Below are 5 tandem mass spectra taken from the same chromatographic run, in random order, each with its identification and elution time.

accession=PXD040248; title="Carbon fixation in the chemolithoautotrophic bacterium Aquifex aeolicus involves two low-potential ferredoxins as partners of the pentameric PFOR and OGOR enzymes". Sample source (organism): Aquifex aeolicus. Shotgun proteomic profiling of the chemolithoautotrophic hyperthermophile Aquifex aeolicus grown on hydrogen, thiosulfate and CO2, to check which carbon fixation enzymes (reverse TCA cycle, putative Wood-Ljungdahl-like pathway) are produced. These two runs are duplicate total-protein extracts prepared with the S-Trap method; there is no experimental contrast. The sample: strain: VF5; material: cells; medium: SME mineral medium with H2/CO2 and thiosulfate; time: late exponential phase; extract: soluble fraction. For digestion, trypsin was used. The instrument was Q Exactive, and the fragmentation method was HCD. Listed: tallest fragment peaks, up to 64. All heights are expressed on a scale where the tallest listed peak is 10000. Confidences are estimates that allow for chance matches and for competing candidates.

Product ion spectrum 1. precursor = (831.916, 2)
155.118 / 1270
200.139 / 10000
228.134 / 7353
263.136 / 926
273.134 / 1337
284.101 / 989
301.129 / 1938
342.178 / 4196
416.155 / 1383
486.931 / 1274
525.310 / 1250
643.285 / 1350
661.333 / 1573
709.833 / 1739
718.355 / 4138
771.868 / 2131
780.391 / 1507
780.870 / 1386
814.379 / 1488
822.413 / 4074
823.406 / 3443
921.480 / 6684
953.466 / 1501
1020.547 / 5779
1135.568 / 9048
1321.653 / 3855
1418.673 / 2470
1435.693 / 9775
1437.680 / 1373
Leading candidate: NINWDVVNERFEK - 0.99
Explained peaks: 822.413 -> y6; 921.480 -> y7 +V; 1020.547 -> y8 +V; 1135.568 -> y9 +D; 1321.653 -> y10 +W; 661.333 -> y10++; 1435.693 -> y11 +N; 718.355 -> y11++; 228.134 -> b2 +NI; 342.178 -> b3 +N; 643.285 -> b5 +WD; 1418.673 -> y11-NH3; 709.833 -> y11-NH3++; 200.139 -> a2; 823.406 -> precursor-NH3++; 273.134 -> internal-NW-CO; 301.129 -> internal-NW; 416.155 -> internal-NWD
Retention time: 105.3 min

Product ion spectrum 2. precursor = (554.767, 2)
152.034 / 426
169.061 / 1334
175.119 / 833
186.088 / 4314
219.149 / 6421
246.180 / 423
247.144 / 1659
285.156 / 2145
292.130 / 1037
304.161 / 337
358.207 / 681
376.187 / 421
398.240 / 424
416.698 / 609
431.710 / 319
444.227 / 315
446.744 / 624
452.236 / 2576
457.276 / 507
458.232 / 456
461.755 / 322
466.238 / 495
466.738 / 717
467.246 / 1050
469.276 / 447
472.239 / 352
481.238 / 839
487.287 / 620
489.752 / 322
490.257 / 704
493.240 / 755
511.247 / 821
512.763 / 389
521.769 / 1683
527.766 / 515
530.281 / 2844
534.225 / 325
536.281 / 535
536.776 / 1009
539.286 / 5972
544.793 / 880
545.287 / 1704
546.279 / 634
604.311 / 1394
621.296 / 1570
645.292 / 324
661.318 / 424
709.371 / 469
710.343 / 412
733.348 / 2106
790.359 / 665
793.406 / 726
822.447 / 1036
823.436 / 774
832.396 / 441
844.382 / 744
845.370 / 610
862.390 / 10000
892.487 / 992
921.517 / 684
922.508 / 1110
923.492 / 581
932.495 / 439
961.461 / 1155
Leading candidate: FVEENSVER - 0.99
Explained peaks: 175.119 -> y1 +R; 304.161 -> y2 +E; 490.257 -> y4 +SV; 604.311 -> y5 +N; 733.348 -> y6 +E; 862.390 -> y7 +E; 961.461 -> y8 +V; 481.238 -> y8++; 247.144 -> b2 +FV; 376.187 -> b3 +E; 844.382 -> y7-H2O; 845.370 -> y7-NH3; 219.149 -> a2
Retention time: 40.3 min

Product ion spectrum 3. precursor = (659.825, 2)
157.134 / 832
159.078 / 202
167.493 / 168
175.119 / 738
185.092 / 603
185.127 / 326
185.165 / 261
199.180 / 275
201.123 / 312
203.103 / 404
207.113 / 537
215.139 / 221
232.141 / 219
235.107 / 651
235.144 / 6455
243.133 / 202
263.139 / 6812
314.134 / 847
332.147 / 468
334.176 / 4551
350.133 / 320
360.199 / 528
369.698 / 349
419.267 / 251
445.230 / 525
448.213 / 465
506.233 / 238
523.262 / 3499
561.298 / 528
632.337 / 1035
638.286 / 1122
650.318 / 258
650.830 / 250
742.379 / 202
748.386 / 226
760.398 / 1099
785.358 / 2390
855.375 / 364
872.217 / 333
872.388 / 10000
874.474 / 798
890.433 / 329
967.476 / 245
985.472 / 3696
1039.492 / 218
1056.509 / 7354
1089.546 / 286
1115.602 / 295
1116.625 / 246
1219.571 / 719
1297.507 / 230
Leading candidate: VYAISFDYGQR - 0.99
Explained peaks: 175.119 -> y1 +R; 360.199 -> y3 +GQ; 523.262 -> y4 +Y; 638.286 -> y5 +D; 785.358 -> y6 +F; 872.388 -> y7 +S; 985.472 -> y8 +I; 1056.509 -> y9 +A; 1219.571 -> y10 +Y; 263.139 -> b2 +VY; 334.176 -> b3 +A; 506.233 -> y4-NH3; 1039.492 -> y9-NH3; 235.144 -> a2; 157.134 -> internal-AI-CO; 185.127 -> internal-AI; 201.123 -> internal-IS; 207.113 -> internal-YA-CO; 235.107 -> internal-YA; 350.133 -> internal-SFD
Retention time: 105.6 min

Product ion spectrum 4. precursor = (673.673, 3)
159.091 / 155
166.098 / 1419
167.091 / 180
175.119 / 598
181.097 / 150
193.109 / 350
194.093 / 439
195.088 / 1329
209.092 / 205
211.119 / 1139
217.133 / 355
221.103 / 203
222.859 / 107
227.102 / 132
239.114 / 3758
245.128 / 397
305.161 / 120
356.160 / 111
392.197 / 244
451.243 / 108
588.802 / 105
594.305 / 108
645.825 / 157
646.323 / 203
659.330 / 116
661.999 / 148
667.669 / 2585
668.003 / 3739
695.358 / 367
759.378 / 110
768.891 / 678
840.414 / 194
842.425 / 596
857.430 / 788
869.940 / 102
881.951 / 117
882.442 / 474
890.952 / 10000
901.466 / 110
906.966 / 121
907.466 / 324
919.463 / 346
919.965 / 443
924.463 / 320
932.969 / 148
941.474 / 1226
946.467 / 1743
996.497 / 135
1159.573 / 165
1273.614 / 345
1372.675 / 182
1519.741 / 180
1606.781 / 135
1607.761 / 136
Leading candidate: HTPFFVNYRPQFYFR - 0.99
Explained peaks: 175.119 -> y1 +R; 857.430 -> y6; 588.802 -> y8++ +YR; 645.825 -> y9++ +N; 695.358 -> y10++ +V; 768.891 -> y11++ +F; 842.425 -> y12++ +F; 890.952 -> y13++ +P; 594.305 -> y13+++; 941.474 -> y14++ +T; 239.114 -> b2 +HT; 305.161 -> y2-NH3; 996.497 -> y7-NH3; 1159.573 -> y8-NH3; 1273.614 -> y9-NH3; 1372.675 -> y10-NH3; 1519.741 -> y11-NH3; 882.442 -> y13-NH3++; 932.969 -> y14-NH3++; 221.103 -> b2-H2O; 211.119 -> a2; 667.669 -> precursor-H2O+++; 668.003 -> precursor-NH3+++; 217.133 -> internal-PF-CO; 245.128 -> internal-PF; 392.197 -> internal-PFF; 646.323 -> y9++ iso1
Retention time: 125.5 min

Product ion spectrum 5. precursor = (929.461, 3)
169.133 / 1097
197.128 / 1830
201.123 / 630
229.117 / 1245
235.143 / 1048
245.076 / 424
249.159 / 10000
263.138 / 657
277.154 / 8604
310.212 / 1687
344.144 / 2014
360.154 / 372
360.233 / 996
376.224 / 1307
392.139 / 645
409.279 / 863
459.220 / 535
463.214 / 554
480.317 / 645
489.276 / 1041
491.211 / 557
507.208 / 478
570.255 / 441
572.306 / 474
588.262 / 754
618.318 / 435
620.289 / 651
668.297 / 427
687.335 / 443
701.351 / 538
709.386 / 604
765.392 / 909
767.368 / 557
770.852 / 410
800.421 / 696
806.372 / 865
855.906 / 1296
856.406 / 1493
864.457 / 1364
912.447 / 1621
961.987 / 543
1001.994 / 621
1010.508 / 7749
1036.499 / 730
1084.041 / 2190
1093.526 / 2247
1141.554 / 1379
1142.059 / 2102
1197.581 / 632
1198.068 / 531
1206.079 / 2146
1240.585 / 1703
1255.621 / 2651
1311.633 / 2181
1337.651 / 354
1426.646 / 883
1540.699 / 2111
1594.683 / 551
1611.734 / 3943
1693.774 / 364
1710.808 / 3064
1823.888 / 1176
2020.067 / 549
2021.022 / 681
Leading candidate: LYVEDFPVIVANDAFGGDVFEEGRK - 0.99
Explained peaks: 360.233 -> y3 +GRK; 489.276 -> y4 +E; 618.318 -> y5 +E; 765.392 -> y6 +F; 864.457 -> y7 +V; 1036.499 -> y9 +GD; 1093.526 -> y10 +G; 1240.585 -> y11 +F; 1311.633 -> y12 +A; 1426.646 -> y13 +D; 1540.699 -> y14 +N; 770.852 -> y14++; 1611.734 -> y15 +A; 806.372 -> y15++; 1710.808 -> y16 +V; 855.906 -> y16++; 1823.888 -> y17 +I; 912.447 -> y17++; 961.987 -> y18++ +V; 1010.508 -> y19++ +P; 1084.041 -> y20++ +F; 1141.554 -> y21++ +D; 1206.079 -> y22++ +E; 1255.621 -> y23++ +V; 277.154 -> b2 +LY; 376.224 -> b3 +V; 620.289 -> b5 +ED; 767.368 -> b6 +F; 1693.774 -> y16-NH3; 1001.994 -> y19-NH3++; 249.159 -> a2; 169.133 -> internal-PV-CO; 197.128 -> internal-PV; 201.123 -> internal-VE-CO; 229.117 -> internal-VE; 235.143 -> internal-YV-CO; 245.076 -> internal-ED; 263.138 -> internal-YV; 310.212 -> internal-PVI; 344.144 -> internal-VED; 360.154 -> internal-DFP; 409.279 -> internal-PVIV; 459.220 -> internal-DFPV; 480.317 -> internal-PVIVA; 491.211 -> internal-VEDF; 507.208 -> internal-YVED; 856.406 -> y16++ iso1; 1142.059 -> y21++ iso1
Retention time: 140.5 min